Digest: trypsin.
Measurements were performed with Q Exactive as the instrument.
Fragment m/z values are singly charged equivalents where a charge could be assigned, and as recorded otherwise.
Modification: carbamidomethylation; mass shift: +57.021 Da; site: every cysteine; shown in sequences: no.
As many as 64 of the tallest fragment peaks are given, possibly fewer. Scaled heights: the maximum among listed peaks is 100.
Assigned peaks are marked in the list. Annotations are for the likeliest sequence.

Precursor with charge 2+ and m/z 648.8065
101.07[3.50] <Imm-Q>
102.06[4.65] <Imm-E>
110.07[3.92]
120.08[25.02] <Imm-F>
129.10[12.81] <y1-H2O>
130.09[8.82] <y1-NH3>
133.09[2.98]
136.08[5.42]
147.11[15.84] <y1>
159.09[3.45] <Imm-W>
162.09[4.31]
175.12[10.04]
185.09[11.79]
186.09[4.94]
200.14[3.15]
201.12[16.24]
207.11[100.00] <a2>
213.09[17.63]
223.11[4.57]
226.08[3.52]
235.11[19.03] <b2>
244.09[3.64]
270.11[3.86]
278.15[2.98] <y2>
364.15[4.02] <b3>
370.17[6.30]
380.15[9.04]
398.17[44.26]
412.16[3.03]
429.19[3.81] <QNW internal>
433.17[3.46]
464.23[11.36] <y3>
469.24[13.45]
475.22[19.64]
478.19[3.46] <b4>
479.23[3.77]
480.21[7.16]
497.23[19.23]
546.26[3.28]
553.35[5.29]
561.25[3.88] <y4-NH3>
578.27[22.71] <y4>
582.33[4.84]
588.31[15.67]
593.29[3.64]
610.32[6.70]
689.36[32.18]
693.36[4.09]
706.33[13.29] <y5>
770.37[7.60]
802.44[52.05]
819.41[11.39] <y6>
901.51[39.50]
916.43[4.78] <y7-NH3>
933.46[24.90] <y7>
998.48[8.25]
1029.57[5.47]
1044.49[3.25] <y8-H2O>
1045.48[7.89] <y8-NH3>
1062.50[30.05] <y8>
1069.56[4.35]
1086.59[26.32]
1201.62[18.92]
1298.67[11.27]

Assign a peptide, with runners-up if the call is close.
SFENIQNWMK (very strong)